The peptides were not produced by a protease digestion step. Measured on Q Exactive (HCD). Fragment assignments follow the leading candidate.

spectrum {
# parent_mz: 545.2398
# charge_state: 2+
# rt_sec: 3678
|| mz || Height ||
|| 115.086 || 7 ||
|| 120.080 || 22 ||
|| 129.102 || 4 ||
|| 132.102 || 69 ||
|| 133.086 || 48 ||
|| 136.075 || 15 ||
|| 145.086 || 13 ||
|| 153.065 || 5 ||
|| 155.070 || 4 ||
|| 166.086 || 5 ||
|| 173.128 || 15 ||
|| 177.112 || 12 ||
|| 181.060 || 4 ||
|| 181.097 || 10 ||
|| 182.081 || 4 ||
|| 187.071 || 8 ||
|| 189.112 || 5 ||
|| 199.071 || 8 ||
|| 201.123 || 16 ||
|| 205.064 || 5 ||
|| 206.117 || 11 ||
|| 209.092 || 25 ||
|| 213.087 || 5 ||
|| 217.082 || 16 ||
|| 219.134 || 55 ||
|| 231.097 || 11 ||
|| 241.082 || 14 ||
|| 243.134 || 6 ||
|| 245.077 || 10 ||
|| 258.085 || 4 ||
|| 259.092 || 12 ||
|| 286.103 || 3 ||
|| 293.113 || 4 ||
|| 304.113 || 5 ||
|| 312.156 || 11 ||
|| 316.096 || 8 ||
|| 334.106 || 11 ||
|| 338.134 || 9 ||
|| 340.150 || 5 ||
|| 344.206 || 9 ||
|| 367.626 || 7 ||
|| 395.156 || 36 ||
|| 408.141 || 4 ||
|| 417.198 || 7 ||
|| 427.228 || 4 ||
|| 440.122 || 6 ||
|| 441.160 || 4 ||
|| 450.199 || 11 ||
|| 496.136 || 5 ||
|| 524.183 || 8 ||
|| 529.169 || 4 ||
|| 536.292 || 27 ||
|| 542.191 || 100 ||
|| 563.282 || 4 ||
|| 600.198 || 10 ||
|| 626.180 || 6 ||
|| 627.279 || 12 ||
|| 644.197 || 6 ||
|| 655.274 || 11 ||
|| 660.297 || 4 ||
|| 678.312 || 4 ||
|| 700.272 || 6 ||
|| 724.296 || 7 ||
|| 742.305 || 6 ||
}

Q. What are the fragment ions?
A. y1 +L = 132.102 | y2 +S = 219.134 | b2 +[Gln->pyro-Glu]-QP = 209.092 | b3 +E = 338.134 | b4 +G = 395.156 | b5 +M[Oxidation] = 542.191 | b6 +I = 655.274 | b7 +S = 742.305 | y2-H2O = 201.123 | y4-H2O = 417.198 | b5-H2O = 524.183 | b7-CH4SO = 678.312 | b7-H2O = 724.296 | a2 = 181.097 | a6 = 627.279 | int. EG = 187.071 | int. SE-H2O = 199.071 | int. GM[Oxidation] = 205.064 | int. SE = 217.082 | int. SES-H2O = 286.103 | int. SES = 304.113 | int. EGM[Oxidation]-H2O = 316.096 | int. EGM[Oxidation] = 334.106

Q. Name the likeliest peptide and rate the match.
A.
#1 [Gln->pyro-Glu]-QPEGM[Oxidation]ISESL (prob. 99%)

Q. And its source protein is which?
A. Double-stranded RNA-specific adenosine deaminase (ADAR, P55265), residues 693 to 702.

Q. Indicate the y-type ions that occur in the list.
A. y1 and y2.

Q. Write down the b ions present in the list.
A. b2, b3, b4, b5, b6 and b7.